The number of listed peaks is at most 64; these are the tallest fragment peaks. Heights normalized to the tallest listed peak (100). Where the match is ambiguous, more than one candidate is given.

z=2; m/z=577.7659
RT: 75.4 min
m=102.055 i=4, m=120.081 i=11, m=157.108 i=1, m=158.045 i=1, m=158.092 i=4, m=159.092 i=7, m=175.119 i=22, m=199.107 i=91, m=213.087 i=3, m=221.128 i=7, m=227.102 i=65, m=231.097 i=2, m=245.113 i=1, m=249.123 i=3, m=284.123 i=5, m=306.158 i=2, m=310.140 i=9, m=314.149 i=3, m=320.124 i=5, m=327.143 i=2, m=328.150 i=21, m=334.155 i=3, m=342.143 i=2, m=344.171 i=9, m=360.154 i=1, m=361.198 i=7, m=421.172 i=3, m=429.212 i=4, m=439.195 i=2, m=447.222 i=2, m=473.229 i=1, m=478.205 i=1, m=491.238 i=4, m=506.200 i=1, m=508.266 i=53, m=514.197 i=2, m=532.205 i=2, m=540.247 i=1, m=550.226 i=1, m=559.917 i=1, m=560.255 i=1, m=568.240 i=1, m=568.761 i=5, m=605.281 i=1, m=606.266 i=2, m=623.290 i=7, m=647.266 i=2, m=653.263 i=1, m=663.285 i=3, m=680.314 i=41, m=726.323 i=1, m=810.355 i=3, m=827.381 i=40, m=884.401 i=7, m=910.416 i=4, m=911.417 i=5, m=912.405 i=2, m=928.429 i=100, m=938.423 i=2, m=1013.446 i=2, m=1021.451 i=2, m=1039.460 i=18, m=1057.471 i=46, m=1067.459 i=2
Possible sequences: {"PETFGDFWR": "99%"}
Calculated monoisotopic mass: 1153.5193 Da; Cleavages seen: 8 of 8; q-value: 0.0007; Neutral mass: 1153.517 Da; Order not fixed by the main ion series: none
Annotation: 102.055 imm(E) | 120.081 imm(F) | 157.108 y1-H2O | 158.092 y1-NH3 | 159.092 imm(W) | 175.119 y1 | 199.107 a2 | 213.087 int ET-H2O | 221.128 int TF-CO | 227.102 b2 | 231.097 int ET | 249.123 int TF | 306.158 int FW-CO | 310.140 b3-H2O | 320.124 int FGD | 328.150 b3 | 334.155 int FW | 344.171 y2-NH3 | 361.198 y2 | 421.172 int TFGD | 491.238 y3-NH3 | 506.200 int GDFW | 508.266 y3 | 568.761 parent-H2O++ | 605.281 y4-H2O | 606.266 y4-NH3 | 623.290 y4 | 647.266 b6 | 663.285 y5-NH3 | 680.314 y5 | 810.355 y6-NH3 | 827.381 y6 | 910.416 y7-H2O | 911.417 y7-H2O 13C | 928.429 y7 | 1039.460 y8-H2O | 1057.471 y8

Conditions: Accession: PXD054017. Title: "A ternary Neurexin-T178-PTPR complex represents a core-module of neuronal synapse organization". The study covers Mus musculus and Rattus norvegicus. Peptides were produced with trypsin as the protease.